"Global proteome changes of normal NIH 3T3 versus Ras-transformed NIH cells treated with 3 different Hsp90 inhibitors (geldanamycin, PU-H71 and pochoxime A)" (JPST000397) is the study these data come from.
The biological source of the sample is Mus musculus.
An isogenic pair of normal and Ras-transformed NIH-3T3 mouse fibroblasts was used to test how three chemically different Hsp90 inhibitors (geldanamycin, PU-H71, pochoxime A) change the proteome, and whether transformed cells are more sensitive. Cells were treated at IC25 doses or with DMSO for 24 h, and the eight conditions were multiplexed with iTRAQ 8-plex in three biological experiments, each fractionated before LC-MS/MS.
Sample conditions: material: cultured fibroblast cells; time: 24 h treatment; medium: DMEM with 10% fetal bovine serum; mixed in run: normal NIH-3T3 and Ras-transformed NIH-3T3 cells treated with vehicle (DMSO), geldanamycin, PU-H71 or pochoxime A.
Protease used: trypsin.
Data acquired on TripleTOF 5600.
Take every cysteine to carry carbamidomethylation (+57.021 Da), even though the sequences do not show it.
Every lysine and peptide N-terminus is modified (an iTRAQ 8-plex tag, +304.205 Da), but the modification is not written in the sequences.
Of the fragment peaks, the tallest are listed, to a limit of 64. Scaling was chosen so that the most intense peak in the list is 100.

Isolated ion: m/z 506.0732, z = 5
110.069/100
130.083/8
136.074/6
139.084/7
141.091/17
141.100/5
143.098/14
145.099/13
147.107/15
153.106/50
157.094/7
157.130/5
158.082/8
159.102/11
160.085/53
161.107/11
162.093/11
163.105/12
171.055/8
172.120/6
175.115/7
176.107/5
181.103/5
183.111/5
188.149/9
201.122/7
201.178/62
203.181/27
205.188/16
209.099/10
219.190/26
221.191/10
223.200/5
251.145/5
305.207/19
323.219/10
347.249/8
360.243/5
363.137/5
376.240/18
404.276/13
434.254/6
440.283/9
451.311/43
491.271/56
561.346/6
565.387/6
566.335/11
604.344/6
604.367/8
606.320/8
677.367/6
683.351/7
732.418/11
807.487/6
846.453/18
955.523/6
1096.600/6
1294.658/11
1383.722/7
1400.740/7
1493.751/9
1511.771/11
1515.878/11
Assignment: ADLQNHLDTAQHALQDK
Estimated confidence: 99%
Modified residues: only the fixed ones; Elemental formula: C94[13C]14H176N32[15N]2O35; Theoretical neutral mass: 2525.3448 Da; Intensity explained: 35%; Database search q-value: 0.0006; From protein: Early endosome antigen 1 (Eea1, Q8BL66); Measured neutral mass: 2525.330 Da; Stretches of unproven order: A1-D2, H6-L7, T9-A10, H12-A13, L14-Q15
Explained peaks: H immonium at 110.069; y1 at 451.311; b2 at 491.271; y2 at 566.335; b3 at 604.367; b8 2+ at 606.320; y3-NH3 at 677.367; b10-H2O 2+ at 683.351; b4 at 732.418; y4 at 807.487; b5 at 846.453; b7 at 1096.600; b9-H2O at 1294.658; b10 at 1383.722; b11-H2O at 1493.751; b11 at 1511.771